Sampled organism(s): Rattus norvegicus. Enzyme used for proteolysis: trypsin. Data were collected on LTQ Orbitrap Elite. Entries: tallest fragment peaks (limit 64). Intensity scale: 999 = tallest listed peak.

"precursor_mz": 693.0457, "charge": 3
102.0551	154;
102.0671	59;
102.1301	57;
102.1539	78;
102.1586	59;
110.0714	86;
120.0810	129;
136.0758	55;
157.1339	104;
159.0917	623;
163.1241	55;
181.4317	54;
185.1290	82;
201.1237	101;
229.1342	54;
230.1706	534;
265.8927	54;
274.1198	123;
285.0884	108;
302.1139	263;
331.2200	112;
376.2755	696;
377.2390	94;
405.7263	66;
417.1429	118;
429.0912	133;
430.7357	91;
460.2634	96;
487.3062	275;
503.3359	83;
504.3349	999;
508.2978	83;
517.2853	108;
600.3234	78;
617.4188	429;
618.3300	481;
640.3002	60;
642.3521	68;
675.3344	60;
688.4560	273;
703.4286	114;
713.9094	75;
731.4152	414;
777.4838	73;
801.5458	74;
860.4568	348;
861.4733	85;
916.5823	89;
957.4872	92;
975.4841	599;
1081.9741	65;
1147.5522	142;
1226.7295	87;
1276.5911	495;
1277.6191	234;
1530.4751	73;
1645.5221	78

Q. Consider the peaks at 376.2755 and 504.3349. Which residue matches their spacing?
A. Gap of 128.0594 observed, consistent with residue mass 128.0586 for glutamine (Q).

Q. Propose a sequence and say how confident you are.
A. [+229.1629]-TEGTLEDWDLAIQK[+229.1629] (99%)

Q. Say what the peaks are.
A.
mz,ion
376.2755,y1
504.3349,y2
617.4188,y3
688.4560,y4
801.5458,y5
331.2200,b1
460.2634,b2
517.2853,b3
618.3300,b4
731.4152,b5
860.4568,b6
975.4841,b7
1276.5911,b9
487.3062,y2-NH3
600.3234,b4-H2O
157.1339,internal LA-CO
185.1290,internal LA
274.1198,internal DW-CO
302.1139,internal DW
417.1429,internal DWD
102.0551,Imm-E
159.0917,Imm-W
230.1706,tag ion

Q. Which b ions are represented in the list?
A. b1, b2, b3, b4, b5, b6, b7 and b9.

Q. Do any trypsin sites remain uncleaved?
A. No missed sites.

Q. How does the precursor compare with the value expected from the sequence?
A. The calculated m/z is 693.0454, so the error is +0.4 ppm.

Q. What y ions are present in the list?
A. y1, y2, y3, y4 and y5.